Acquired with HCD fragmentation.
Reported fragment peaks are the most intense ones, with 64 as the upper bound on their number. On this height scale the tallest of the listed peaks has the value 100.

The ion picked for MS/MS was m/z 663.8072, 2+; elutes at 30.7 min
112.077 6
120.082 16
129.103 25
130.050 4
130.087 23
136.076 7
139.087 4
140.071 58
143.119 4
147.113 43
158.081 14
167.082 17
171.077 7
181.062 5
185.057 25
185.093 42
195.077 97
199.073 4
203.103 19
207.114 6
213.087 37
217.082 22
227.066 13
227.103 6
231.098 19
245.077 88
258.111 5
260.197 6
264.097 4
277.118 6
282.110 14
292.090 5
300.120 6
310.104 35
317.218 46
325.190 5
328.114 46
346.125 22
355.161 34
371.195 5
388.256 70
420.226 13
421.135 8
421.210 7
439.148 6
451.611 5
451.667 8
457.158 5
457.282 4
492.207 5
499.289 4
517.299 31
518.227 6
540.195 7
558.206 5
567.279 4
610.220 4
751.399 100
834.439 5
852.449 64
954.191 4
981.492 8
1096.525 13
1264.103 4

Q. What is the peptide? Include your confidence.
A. {"ETDETSFEAGIK": "secure, 99%"}

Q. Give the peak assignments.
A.
751.399  y7
245.077  internal DE
388.256  y4
852.449  y8
328.114  b3-H2O
317.218  y3
147.113  y1
213.087  b2-H2O
517.299  y5
129.103  y1-H2O
130.087  y1-NH3
217.082  internal TD
346.125  b3
203.103  a2
231.098  b2
120.082  imm(F)
227.066  internal DE-H2O
1096.525  y10
981.492  y9
277.118  internal FE
260.197  y2
558.206  b5-H2O
457.158  b4-H2O
371.195  internal EAGI
258.111  internal EAG
834.439  y8-H2O
499.289  y5-H2O
199.073  internal TD-H2O

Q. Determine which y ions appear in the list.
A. y1, y2, y3, y4, y5, y7, y8, y9 and y10.

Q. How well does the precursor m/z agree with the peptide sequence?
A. m/z (calc) = 663.8066; error = +0.9 ppm.